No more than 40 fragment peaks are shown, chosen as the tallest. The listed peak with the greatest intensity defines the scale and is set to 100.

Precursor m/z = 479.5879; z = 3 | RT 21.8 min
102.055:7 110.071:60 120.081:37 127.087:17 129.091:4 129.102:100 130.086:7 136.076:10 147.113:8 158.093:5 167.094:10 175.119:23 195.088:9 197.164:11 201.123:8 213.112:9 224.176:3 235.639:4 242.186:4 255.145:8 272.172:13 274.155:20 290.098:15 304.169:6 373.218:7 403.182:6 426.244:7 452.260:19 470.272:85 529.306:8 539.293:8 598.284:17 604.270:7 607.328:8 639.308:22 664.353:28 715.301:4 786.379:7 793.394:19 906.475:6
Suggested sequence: KLSSDLEGHPTPR
Confidence in the match: high
Molecular formula: C61H101N19O21
Mass error: -0.0 ppm
Backbone bonds with an ion: 9 of 12
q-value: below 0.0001
Observed mass: 1435.742 Da
Residues the ladder does not order: K1-L2, S3-D5
Fragment annotation:
ion	m/z
y1	175.119
y2	272.172
y3	373.218
y4	470.272
y4^2+	235.639
y5	607.328
y5^2+	304.169
y6	664.353
y7	793.394
y8	906.475
y11^2+	598.284
b2	242.186
y1-17	158.093
y2-17	255.145
y4-18	452.260
b2-18	224.176
internal GH-28	167.094
internal GH	195.088
internal LS	201.123
internal SSD	290.098
internal LSSD	403.182
E immonium	102.055
H immonium	110.071

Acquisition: Source organism: Dreissena polymorpha. The digesting enzyme was trypsin. Recorded on Q Exactive.